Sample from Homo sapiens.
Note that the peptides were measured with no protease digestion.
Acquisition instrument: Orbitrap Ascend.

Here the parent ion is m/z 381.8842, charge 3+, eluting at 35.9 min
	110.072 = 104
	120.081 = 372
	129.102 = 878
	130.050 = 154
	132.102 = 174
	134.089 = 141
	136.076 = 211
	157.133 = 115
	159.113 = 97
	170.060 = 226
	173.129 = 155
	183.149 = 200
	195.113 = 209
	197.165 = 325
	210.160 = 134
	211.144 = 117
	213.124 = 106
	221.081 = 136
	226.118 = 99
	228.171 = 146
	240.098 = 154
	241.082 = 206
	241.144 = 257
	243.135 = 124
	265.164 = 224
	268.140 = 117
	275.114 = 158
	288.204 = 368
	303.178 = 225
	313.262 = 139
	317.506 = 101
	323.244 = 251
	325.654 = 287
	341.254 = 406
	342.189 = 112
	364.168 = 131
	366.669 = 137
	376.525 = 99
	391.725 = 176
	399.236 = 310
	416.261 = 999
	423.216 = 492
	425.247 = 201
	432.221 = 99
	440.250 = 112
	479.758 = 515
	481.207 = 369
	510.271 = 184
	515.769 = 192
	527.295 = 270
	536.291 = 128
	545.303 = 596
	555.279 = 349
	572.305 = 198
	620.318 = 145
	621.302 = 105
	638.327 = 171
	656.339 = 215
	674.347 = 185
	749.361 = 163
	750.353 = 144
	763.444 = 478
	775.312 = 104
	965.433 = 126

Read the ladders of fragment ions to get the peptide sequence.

The precursor ion at m/z 381.8842 carries charge 3+, so its neutral mass is 1142.631 Da.

Reading from the C-terminal end, the y series starts at water plus a proton (19.018):
y1 132.102: +113.084 = L/I
y2 288.204: +156.102 = R
y3 416.261: +128.057 = Q
y4 545.303: +129.042 = E
y5 674.347: +129.044 = E
From: last y ion; to: whole peptide (MH+); difference: 469.29 = a gap, left open

b series, N-terminal end first, starting from the mass of a proton (1.007):
b2 228.171: +227.164 = a mass that would fit K + V
b3 341.254: +113.083 = L/I

Across the two ladders, b 341.254 to the complement of y 674.347: 129.04 = E

These steps get as far as <227.164>LEEEQRL, leaving the gaps open. L is written for L/I.

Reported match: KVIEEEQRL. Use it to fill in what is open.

227.164 Da is KV, whose residues add up to 227.163.
Calculated mass 1142.630 Da; observed 1142.631 Da.

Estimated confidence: 99%
Assigned peaks: 132.102 is y1 | 210.160 is b2-H2O | 211.144 is b2-NH3 | 228.171 is b2 | 288.204 is y2 | 313.262 is a3 | 323.244 is b3-H2O | 341.254 is b3 | 399.236 is y3-NH3 | 416.261 is y3 | 527.295 is y4-H2O | 545.303 is y4 | 656.339 is y5-H2O | 674.347 is y5